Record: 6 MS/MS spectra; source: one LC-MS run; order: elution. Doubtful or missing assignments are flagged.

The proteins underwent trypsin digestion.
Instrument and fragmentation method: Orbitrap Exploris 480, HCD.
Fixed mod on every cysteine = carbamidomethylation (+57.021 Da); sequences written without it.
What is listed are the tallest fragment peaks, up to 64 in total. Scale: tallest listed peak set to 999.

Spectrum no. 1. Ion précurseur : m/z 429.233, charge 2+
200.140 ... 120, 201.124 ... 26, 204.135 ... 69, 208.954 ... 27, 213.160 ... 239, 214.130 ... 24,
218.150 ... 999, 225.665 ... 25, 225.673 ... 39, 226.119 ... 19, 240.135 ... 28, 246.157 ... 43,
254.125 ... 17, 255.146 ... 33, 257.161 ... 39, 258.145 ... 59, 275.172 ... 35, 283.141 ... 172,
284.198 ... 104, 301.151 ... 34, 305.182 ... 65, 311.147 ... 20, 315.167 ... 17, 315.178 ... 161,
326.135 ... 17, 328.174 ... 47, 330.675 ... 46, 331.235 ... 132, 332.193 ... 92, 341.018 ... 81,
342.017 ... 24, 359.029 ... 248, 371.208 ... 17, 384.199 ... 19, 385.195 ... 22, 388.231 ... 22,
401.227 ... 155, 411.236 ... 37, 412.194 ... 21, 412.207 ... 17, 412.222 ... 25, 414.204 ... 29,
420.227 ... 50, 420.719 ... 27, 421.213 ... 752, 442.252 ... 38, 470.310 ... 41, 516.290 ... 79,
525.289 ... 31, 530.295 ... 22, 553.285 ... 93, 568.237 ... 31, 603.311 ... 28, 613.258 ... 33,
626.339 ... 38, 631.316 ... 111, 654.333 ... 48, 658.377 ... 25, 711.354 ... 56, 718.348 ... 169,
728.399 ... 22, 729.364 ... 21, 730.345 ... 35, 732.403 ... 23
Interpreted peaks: {"204.135": "y2+", "214.130": "b2+", "305.182": "y3+", "311.147": "b3-NH3+", "328.174": "b3+", "420.227": "prec-H2O++", "420.719": "prec-NH3++", "525.289": "a5+", "530.295": "y5+", "553.285": "b5+", "626.339": "a6+", "654.333": "b6+", "711.354": "b7+"}
Potential peptides:
1) GRNPQTGK (about even, 50%)

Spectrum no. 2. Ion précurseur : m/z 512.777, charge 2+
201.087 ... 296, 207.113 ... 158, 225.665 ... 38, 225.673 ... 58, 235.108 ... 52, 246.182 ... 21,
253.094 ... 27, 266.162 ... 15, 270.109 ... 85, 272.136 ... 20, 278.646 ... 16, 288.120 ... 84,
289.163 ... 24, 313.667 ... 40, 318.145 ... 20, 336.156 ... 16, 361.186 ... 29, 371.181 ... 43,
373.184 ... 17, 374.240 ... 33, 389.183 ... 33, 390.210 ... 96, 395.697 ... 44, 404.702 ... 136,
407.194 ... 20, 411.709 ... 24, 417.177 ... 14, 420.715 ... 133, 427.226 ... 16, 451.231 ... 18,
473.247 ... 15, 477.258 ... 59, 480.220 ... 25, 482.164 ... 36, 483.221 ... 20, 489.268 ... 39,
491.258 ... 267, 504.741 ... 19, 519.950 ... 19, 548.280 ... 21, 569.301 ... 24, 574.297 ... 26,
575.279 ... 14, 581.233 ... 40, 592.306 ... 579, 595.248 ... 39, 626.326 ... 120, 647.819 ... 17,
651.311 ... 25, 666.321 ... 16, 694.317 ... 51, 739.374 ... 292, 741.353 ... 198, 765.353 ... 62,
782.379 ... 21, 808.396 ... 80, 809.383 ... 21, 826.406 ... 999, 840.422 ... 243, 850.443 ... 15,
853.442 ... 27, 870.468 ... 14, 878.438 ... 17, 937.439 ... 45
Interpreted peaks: {"313.667": "y5++", "371.181": "y6++", "374.240": "y3+", "411.709": "y7-H2O++", "420.715": "y7++", "477.258": "y8++", "480.220": "internal HDNI", "482.164": "internal DHDN", "489.268": "y4+", "626.326": "y5+", "651.311": "b6+", "741.353": "y6+", "765.353": "b7+", "840.422": "y7+", "850.443": "a8+", "878.438": "b8+"}
Potential peptides:
1) ALVDHDNIK (almost certain, 99%)

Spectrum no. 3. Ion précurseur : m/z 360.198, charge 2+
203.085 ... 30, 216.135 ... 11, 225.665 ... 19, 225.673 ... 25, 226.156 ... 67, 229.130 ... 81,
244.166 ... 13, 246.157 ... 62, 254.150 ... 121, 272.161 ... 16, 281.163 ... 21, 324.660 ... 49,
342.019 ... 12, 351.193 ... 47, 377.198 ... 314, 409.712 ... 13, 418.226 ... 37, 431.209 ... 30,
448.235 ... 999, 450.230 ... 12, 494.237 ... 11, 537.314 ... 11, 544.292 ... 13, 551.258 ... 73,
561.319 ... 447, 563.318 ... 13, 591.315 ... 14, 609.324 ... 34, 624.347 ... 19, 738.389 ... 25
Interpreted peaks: {"203.085": "internal AM", "229.130": "y2-NH3+", "244.166": "a3+", "246.157": "y2+", "254.150": "b3-H2O+", "272.161": "b3+", "281.163": "y5++", "351.193": "prec-H2O++", "377.198": "y3+", "431.209": "y4-NH3+", "448.235": "y4+", "544.292": "y5-NH3+", "561.319": "y5+"}
Potential peptides:
1) GTIAMAR (about even, 50%)
2) GTLAMAR (about even, 50%)

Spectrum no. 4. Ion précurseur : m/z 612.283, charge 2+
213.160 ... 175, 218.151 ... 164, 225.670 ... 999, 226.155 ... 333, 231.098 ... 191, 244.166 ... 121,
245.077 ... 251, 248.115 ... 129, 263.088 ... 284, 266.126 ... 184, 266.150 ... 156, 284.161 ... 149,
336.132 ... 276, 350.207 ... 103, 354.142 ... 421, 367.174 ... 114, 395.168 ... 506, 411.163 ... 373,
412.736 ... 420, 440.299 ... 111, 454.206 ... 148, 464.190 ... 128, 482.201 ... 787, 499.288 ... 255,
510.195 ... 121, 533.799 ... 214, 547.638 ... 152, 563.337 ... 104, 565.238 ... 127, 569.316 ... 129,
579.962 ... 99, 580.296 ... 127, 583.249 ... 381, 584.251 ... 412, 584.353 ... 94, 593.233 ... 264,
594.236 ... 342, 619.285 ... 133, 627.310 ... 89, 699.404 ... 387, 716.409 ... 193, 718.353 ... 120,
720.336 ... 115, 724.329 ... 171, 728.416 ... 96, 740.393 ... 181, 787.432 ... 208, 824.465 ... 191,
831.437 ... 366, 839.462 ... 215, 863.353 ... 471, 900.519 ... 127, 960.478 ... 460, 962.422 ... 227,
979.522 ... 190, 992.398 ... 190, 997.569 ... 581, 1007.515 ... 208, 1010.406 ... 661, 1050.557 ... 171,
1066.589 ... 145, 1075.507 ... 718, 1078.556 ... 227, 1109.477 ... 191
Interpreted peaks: {"213.160": "b2+", "245.077": "y2-H2O+", "263.088": "y2+", "440.299": "b4+", "716.409": "b6+", "831.437": "b7+", "960.478": "b8+", "992.398": "y8-H2O+", "1010.406": "y8+", "1075.507": "b9+", "1109.477": "y9+"}
Potential peptides:
1) IVARFEDEDE selected as M+1 (almost certain, 99%)

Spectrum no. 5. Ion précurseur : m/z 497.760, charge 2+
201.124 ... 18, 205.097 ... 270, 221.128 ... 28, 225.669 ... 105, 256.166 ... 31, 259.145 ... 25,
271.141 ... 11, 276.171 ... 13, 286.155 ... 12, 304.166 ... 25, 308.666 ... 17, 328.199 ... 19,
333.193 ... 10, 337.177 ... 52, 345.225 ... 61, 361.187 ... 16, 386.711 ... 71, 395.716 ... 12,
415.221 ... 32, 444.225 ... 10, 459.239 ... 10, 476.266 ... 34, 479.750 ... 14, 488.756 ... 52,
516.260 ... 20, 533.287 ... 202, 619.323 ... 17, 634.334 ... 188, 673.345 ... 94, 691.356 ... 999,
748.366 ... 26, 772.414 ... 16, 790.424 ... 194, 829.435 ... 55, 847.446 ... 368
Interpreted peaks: {"205.097": "b2+", "276.171": "a3+", "286.155": "b3-H2O+", "304.166": "b3+", "308.666": "y6-H2O++", "328.199": "y3-NH3+", "333.193": "a4+", "337.177": "y7-H2O++", "345.225": "y3+", "361.187": "b4+", "386.711": "y8-H2O++", "395.716": "y8++", "415.221": "y9-H2O++", "444.225": "b5-H2O+", "459.239": "y4-NH3+", "476.266": "y4+", "488.756": "prec-H2O++", "516.260": "y5-NH3+", "533.287": "y5+", "634.334": "y6+", "673.345": "y7-H2O+", "691.356": "y7+", "772.414": "y8-H2O+", "790.424": "y8+", "829.435": "y9-H2O+", "847.446": "y9+"}
Potential peptides:
1) FGVGTGMGLR (almost certain, 99%)

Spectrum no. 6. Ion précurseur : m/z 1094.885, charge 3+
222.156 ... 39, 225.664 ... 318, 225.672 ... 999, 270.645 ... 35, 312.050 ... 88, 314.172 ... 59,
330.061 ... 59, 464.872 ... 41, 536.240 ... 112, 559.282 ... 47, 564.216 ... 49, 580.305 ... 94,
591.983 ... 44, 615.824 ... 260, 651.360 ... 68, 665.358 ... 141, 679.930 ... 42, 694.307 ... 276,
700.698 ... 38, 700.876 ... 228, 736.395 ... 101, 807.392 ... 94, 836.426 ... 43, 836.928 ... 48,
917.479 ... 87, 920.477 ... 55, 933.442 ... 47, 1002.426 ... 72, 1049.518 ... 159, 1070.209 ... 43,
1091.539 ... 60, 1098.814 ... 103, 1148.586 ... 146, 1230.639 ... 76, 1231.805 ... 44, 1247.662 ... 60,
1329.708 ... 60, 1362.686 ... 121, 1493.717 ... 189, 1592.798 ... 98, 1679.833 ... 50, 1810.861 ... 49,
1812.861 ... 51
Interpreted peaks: {"314.172": "internal IEA", "536.240": "y4+", "580.305": "b10++", "615.824": "b11++", "665.358": "b12++", "694.307": "y6+", "700.876": "b13++", "736.395": "b14++", "807.392": "y7+", "836.426": "b16-H2O++", "836.928": "b16-H2O++ isotope", "917.479": "b8+", "920.477": "y8+", "1049.518": "y9+", "1148.586": "y10+", "1230.639": "b11+", "1247.662": "y11+", "1329.708": "b12+", "1362.686": "y12+", "1493.717": "y13+", "1592.798": "y14+", "1679.833": "y15+", "1810.861": "y16+"}
Potential peptides:
1) MSITKDQIIEAVAAMSVMDVVELISAMEEK selected as M+1 (almost certain, 99%)